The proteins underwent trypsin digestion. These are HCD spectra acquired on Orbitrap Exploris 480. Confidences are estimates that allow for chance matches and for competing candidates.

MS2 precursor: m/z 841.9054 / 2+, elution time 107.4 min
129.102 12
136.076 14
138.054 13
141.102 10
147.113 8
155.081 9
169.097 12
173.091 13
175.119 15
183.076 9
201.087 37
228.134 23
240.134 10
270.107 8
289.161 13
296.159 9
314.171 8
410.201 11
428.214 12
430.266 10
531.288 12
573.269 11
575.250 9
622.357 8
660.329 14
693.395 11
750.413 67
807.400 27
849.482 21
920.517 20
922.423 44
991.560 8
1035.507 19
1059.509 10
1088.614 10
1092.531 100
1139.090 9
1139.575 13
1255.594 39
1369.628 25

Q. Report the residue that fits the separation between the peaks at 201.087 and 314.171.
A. The separation is 113.084, consistent with leucine or isoleucine (L/I) at residue mass 113.084.

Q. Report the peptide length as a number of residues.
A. 14 amino acid residues.

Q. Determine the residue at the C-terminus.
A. R = arginine.

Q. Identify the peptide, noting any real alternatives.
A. EALNYGLDFEELNR, probability 0.99

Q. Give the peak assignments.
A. 175.119 [y1 +R], 289.161 [y2 +N], 531.288 [y4 +EL], 660.329 [y5 +E], 807.400 [y6 +F], 922.423 [y7 +D], 1035.507 [y8 +L], 1092.531 [y9 +G], 1255.594 [y10 +Y], 1369.628 [y11 +N], 201.087 [b2 +EA], 314.171 [b3 +L], 428.214 [b4 +N], 183.076 [b2-H2O], 296.159 [b3-H2O], 410.201 [b4-H2O], 573.269 [b5-H2O], 173.091 [a2], 228.134 [internal LN], 136.076 [immonium Y]
Likely also present: AM(ox)ENLLQKDPSINVIHTINEPAAVGAYQALK/4 at m/z 841.95, with 147.113 [y1], 575.250 [b5], 622.357 [y5], 693.395 [y6], 750.413 [y7], 849.482 [y8], 920.517 [y9], 991.560 [y10], 1059.509 [b9], 1088.614 [y11]